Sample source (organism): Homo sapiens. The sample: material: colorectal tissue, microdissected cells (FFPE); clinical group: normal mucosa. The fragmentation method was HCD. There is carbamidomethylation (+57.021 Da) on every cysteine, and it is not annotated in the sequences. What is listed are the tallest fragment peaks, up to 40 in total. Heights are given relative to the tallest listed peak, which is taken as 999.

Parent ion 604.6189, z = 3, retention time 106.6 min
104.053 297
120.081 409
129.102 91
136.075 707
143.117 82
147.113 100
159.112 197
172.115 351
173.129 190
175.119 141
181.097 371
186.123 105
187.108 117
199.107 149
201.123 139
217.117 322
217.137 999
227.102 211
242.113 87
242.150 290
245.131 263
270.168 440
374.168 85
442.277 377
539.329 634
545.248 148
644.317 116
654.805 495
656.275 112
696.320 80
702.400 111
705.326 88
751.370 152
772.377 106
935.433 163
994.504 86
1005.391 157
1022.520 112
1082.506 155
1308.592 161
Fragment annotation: 147.113 is y(1)+, 545.248 is y(4)+, 644.317 is y(5)+, 772.377 is y(6)+, 935.433 is y(7)+, 1082.506 is y(8)+, 1308.592 is y(10)+, 654.805 is y(10)++, 705.326 is y(11)++, 245.131 is b(2)+, 129.102 is y(1)-H2O+, 696.320 is y(11)-H2O++, 217.137 is a(2)+, 181.097 is TP-H2O internal, 199.107 is TP internal, 227.102 is PE internal, 374.168 is PEF internal, 104.053 is M immonium, 120.081 is F immonium, 136.075 is Y immonium
Likeliest peptide: MLASTPEFYQVCHTK (secure, 99%)
Modified residues: only the fixed ones; Molecular formula: C80H122N20O24S2; Intensity explained: 55%; Bonds covered: 9 of 14; Source protein: Actin-related protein 3 (ACTR3, P61158); Position in protein: 383-397; Taxon: Homo sapiens